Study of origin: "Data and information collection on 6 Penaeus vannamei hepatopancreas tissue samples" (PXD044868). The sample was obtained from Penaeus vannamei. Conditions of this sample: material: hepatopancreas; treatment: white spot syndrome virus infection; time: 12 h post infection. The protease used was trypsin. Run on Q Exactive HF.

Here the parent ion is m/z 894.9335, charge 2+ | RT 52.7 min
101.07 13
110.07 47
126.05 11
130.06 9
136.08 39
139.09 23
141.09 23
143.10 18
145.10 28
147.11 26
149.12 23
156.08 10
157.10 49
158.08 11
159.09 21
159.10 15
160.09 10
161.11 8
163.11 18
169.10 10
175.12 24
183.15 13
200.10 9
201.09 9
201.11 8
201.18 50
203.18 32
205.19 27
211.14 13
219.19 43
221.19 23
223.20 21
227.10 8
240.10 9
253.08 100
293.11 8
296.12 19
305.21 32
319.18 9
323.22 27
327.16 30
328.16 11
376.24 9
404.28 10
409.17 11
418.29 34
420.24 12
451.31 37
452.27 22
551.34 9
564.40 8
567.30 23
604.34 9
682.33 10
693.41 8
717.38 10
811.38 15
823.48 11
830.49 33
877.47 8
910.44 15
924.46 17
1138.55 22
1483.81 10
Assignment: [+304.2054]-DFDEIYENIQQA - 55%; something else - 45%
Peaks accounted for:
420.24	b_1
567.30	b_2
682.33	b_3
811.38	b_4
924.46	b_5
200.10	y_2-18
201.09	y_2-17
328.16	y_3-18
101.07	imm Q
136.08	imm Y